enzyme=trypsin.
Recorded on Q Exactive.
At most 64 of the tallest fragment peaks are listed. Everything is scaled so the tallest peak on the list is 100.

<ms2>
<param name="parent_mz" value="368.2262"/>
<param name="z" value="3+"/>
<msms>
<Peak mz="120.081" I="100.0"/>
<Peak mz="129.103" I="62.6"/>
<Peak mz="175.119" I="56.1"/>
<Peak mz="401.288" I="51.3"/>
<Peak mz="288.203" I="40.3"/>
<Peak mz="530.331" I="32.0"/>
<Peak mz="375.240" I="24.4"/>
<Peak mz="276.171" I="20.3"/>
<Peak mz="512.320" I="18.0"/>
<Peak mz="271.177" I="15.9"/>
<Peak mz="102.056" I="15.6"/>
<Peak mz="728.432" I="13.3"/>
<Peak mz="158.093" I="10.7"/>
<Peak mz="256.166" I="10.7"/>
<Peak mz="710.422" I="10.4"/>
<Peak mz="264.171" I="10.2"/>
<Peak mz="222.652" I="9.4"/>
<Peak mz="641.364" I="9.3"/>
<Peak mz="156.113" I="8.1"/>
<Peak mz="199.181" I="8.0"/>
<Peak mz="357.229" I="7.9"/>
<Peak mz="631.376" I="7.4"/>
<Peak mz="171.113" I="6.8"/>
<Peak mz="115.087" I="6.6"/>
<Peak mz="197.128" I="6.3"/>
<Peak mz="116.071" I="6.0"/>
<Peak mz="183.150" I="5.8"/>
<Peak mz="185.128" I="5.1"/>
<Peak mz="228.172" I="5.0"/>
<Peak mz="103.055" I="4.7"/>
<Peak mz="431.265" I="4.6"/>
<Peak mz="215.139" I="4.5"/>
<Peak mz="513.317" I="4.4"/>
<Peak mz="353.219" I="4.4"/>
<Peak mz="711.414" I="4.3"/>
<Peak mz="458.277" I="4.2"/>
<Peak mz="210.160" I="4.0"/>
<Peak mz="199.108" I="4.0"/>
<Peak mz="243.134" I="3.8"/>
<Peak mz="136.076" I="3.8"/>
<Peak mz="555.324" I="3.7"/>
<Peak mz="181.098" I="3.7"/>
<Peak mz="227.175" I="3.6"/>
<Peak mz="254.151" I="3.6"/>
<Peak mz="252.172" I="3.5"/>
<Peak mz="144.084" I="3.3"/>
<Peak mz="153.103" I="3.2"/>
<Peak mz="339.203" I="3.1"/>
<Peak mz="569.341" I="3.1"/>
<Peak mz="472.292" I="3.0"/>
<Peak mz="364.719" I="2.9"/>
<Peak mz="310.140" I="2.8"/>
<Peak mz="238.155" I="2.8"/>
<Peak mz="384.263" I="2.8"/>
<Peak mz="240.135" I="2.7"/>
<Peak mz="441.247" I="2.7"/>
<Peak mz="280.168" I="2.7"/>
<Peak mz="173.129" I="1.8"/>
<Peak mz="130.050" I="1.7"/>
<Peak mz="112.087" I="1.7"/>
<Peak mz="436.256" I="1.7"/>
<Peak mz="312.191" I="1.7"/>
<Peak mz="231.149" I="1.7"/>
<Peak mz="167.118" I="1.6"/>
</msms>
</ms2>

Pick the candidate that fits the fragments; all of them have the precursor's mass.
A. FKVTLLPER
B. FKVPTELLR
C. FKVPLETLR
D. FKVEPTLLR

The answer is FKVPTELLR, option B. b and y ion matches: 5 for A, 10 for B, 8 for C and 7 for D.

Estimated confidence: 0.99
Identified fragments:
| m/z | ion |
|---|---|
| 175.119 | y1 +R |
| 288.203 | y2 +L |
| 401.288 | y3 +L |
| 530.331 | y4 +E |
| 631.376 | y5 +T |
| 728.432 | y6 +P |
| 364.719 | y6^2+ |
| 276.171 | b2 +FK |
| 375.240 | b3 +V |
| 472.292 | b4 +P |
| 158.093 | y1-NH3 |
| 271.177 | y2-NH3 |
| 384.263 | y3-NH3 |
| 512.320 | y4-H2O |
| 710.422 | y6-H2O |
| 357.229 | b3-H2O |
| 555.324 | b5-H2O |
| 171.113 | PT-CO internal |
| 181.098 | PT-H2O internal |
| 197.128 | VP internal |
| 199.108 | PT internal |
| 199.181 | LL-CO internal |
| 215.139 | EL-CO internal |
| 227.175 | LL internal |
| 228.172 | KV internal |
| 243.134 | EL internal |
| 102.056 | immonium E |
| 112.087 | immonium R-NH3 |
| 120.081 | immonium F |